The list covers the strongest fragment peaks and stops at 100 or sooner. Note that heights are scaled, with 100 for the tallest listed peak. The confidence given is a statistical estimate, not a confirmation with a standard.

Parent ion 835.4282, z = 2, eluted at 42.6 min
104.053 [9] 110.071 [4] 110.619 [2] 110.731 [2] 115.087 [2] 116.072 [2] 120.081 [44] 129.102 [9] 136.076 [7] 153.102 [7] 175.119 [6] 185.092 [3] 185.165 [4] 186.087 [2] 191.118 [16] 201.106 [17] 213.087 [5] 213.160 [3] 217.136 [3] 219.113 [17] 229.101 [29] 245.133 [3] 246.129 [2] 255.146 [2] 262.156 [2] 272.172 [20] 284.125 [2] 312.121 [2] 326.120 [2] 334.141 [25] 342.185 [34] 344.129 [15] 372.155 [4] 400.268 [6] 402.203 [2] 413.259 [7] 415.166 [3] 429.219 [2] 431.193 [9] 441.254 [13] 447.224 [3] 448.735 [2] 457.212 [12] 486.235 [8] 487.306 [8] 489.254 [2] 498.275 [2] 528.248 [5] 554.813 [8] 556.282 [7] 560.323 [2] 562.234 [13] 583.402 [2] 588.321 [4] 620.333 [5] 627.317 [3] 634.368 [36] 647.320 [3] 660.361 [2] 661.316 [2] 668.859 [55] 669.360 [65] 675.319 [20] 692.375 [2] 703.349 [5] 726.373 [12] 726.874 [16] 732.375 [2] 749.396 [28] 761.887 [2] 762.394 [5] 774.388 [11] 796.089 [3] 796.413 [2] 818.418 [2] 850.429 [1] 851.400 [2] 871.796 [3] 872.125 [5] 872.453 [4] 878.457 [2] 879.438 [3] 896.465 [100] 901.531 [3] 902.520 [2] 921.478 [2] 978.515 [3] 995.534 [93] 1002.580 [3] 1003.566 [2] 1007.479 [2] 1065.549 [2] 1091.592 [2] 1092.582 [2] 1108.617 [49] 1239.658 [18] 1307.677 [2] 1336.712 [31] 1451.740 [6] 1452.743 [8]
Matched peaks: [(175.12, "y1 +R"), (272.17, "y2 +P"), (400.27, "y3 +K"), (634.37, "y5 +FS"), (749.40, "y6 +D"), (896.47, "y7 +F"), (448.74, "y7²⁺"), (995.53, "y8 +V"), (498.28, "y8²⁺"), (1108.62, "y9 +L"), (554.81, "y9²⁺"), (1239.66, "y10 +M"), (620.33, "y10²⁺"), (1336.71, "y11 +P"), (668.86, "y11²⁺"), (1451.74, "y12 +D"), (726.37, "y12²⁺"), (761.89, "y13²⁺ +A"), (219.11, "b2 +FA"), (334.14, "b3 +D"), (431.19, "b4 +P"), (562.23, "b5 +M"), (675.32, "b6 +L"), (774.39, "b7 +V"), (255.15, "y2-NH3"), (732.38, "y6-NH3"), (878.46, "y7-H2O"), (879.44, "y7-NH3"), (978.52, "y8-NH3"), (1091.59, "y9-NH3"), (201.11, "b2-H2O"), (191.12, "a2"), (647.32, "a6"), (185.09, "internal DP-CO"), (185.17, "internal LV-CO"), (213.09, "internal DP"), (213.16, "internal LV"), (217.14, "internal ML-CO"), (229.10, "internal PM"), (245.13, "internal ML"), (284.13, "internal ADP"), (342.19, "internal PML"), (344.13, "internal DPM"), (415.17, "internal ADPM"), (441.25, "internal PMLV"), (457.21, "internal DPML"), (588.32, "internal PMLVF"), (703.35, "internal PMLVFD"), (104.05, "immonium M"), (120.08, "immonium F"), (669.36, "y11²⁺ iso1"), (726.87, "y12²⁺ iso1"), (1452.74, "y12 iso1")]
Sequences that fit: {"FADPMLVFDFSKPR": "99%"}
Mods: none
Explained intensity: 86%
Backbone bonds with an ion: 12 of 13
Observed mass: 1668.842 Da
Termini: one end was not made by the enzyme
Order not shown by the fragments: F10-S11

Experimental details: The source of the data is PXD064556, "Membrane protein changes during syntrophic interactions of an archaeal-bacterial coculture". Species listed for the study: Nitratidesulfovibrio vulgaris str. Hildenborough and Methanococcus maripaludis S2. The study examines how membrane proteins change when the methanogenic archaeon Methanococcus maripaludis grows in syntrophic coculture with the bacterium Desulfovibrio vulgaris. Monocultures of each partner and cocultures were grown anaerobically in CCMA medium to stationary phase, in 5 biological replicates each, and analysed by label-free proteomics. Sample details: treatment: monoculture; material: whole cells; medium: CCMA medium, anaerobic, 37 °C; time: stationary phase. Enzyme used for proteolysis: trypsin. Fragmentation by HCD; spectra measured on Orbitrap Exploris 480.